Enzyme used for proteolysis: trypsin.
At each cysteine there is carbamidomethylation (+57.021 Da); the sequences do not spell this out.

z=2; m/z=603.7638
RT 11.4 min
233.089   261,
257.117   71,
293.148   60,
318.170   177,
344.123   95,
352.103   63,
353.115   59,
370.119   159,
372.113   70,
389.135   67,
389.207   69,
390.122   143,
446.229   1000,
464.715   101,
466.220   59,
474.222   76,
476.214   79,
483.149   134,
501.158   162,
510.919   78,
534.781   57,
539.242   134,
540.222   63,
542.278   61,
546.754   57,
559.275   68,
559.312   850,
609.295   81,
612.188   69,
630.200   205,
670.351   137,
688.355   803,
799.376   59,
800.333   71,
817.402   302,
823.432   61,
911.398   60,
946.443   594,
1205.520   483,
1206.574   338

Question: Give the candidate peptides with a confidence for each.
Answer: EMEEELGAGNK 0.99

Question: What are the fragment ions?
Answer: 233.089 a2 | 318.170 y3 | 372.113 b3-H2O | 389.207 y4 | 390.122 b3 | 446.229 y5 | 464.715 y9-H2O++ | 501.158 b4-H2O | 539.242 y10++ | 542.278 y6-NH3 | 559.312 y6 | 630.200 b5-H2O | 670.351 y7-H2O | 688.355 y7 | 799.376 y8-H2O | 817.402 y8 | 946.443 y9